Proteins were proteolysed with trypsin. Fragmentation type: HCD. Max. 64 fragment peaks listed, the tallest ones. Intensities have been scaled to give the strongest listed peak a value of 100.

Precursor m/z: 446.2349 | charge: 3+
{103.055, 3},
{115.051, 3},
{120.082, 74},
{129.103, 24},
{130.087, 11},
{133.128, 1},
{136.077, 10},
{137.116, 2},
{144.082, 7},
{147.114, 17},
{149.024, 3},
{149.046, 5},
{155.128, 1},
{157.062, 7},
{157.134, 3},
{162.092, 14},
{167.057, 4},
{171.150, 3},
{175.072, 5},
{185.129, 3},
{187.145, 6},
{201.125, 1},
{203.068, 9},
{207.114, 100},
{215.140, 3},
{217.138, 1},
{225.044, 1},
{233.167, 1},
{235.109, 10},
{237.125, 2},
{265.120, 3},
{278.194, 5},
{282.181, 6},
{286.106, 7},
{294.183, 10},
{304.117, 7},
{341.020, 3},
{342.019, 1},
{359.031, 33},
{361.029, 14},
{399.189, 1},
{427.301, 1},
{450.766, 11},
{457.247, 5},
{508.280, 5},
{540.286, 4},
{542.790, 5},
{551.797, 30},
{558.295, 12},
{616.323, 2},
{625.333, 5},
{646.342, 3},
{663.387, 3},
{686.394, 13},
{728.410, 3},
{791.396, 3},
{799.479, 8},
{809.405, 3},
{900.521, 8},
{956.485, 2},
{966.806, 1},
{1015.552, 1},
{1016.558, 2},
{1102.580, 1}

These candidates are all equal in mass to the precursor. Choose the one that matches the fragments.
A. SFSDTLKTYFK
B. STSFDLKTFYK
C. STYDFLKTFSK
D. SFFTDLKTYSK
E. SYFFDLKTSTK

(A)
Ion matches (b and y): 14 for A, 6 for B, 3 for C, 5 for D and 2 for E.

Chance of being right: 99%
Peak labels: 147.114 -> y1 | 294.183 -> y2 | 457.247 -> y3 | 558.295 -> y4 | 686.394 -> y5 | 799.479 -> y6 | 900.521 -> y7 | 450.766 -> y7^2+ | 1015.552 -> y8 | 508.280 -> y8^2+ | 1102.580 -> y9 | 551.797 -> y9^2+ | 625.333 -> y10^2+ | 235.109 -> b2 | 129.103 -> y1-H2O | 130.087 -> y1-NH3 | 540.286 -> y4-H2O | 542.790 -> y9-H2O^2+ | 616.323 -> y10-H2O^2+ | 207.114 -> a2 | 175.072 -> int(SD-CO) | 187.145 -> int(TL-CO) | 203.068 -> int(SD) | 215.140 -> int(TL) | 237.125 -> int(TY-CO) | 265.120 -> int(TY) | 286.106 -> int(SDT-H2O) | 304.117 -> int(SDT) | 120.082 -> Imm-F | 136.077 -> Imm-Y | 1016.558 -> y8 iso1